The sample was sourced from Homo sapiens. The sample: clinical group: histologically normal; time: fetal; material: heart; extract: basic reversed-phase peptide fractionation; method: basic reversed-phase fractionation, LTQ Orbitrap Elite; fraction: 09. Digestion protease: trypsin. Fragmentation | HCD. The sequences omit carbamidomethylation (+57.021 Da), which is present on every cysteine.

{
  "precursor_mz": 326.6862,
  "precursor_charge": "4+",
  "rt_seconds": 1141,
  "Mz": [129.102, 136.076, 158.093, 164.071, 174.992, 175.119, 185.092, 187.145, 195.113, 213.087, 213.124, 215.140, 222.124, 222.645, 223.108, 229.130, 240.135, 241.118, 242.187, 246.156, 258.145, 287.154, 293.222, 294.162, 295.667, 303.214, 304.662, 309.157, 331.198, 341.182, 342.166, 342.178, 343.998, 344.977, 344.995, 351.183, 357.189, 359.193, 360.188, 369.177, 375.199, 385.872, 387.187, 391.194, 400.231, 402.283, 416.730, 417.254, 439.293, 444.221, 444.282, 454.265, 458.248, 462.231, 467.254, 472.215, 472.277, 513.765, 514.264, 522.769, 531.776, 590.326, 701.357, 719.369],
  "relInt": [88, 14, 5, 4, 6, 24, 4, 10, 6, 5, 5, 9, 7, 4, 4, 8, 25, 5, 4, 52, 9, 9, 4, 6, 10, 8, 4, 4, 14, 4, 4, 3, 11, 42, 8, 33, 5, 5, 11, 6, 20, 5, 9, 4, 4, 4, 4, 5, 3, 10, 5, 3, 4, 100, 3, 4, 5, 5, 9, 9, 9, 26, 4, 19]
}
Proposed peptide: IKETLEKSEAR (prob. 0.99)
Molecular formula: C55H98N16O20
Monoisotopic mass: 1302.7143 Da
Precursor mass error: +1.0 ppm
Bonds covered: 9 of 10
Source protein: Myosin-6 (MYH6, P13533)
Residues: 861-871
Protein's organism: Homo sapiens
Order not fixed by the main ion series: I1-K2
Matched peaks: y1-NH3 158.09 | y1 175.12 | int(TL-CO) 187.15 | int(TL) 215.14 | y4-NH3^2+ 223.11 | y2-NH3 229.13 | int(KE-H2O) 240.14 | b2 242.19 | y2 246.16 | int(KE) 258.15 | y5-NH3^2+ 287.15 | y5^2+ 295.67 | int(KET-H2O) 341.18 | y6-H2O^2+ 351.18 | y3-H2O 357.19 | int(KET) 359.19 | y6^2+ 360.19 | y3 375.20 | y7^2+ 416.73 | y4-H2O 444.22 | a4 444.28 | b4-H2O 454.27 | y8-H2O^2+ 458.25 | y4 462.23 | y8^2+ 467.25 | b4 472.28 | y9-H2O^2+ 522.77 | y9^2+ 531.78 | y5 590.33 | y6-H2O 701.36 | y6 719.37